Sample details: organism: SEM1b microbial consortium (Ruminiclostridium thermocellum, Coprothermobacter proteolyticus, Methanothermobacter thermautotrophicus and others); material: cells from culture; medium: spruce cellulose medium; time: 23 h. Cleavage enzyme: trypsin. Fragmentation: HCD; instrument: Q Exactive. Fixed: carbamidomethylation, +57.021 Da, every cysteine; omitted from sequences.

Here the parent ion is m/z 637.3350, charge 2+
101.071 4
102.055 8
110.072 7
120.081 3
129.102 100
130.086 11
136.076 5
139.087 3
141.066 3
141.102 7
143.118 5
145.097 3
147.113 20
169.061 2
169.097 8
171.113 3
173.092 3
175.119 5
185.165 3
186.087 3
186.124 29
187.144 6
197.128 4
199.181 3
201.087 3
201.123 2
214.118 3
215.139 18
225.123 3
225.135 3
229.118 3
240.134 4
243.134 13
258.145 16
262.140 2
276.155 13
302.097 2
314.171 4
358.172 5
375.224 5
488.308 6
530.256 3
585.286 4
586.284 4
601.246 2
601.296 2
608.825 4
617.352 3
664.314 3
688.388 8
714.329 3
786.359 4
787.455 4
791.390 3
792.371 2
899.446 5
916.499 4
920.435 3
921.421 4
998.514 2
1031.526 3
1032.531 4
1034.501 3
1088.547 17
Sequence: GKGN[Deamidated]EVAELVEK - 99%
Modifications: deamidation on N4 | Monoisotopic mass: 1272.6561 Da | Precursor error: -0.5 ppm | Share of listed intensity explained: 65% | Bonds covered: 11 of 11 | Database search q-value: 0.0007 | From protein: D-3-phosphoglycerate dehydrogenase (Cthe_3035, A3DJV2) | Organism: Acetivibrio thermocellus | Measured neutral mass: 1272.655 Da | Order taken from the database: none
Peak labels: y1 at 147.113, y2 at 276.155, y3 at 375.224, y4 at 488.308, y5 at 617.352, y6 at 688.388, y7 at 787.455, y8 at 916.499, y9 at 1031.526, y10 at 1088.547, y11^2 at 608.825, b2 at 186.124, b4 at 358.172, b6 at 586.284, b8 at 786.359, b9 at 899.446, b10 at 998.514, y1-18 at 129.102, y1-17 at 130.086, y2-18 at 258.145, b2-17 at 169.097, b3-18 at 225.135, GN[Deamidated]E internal at 302.097, AEL internal at 314.171, immonium E at 102.055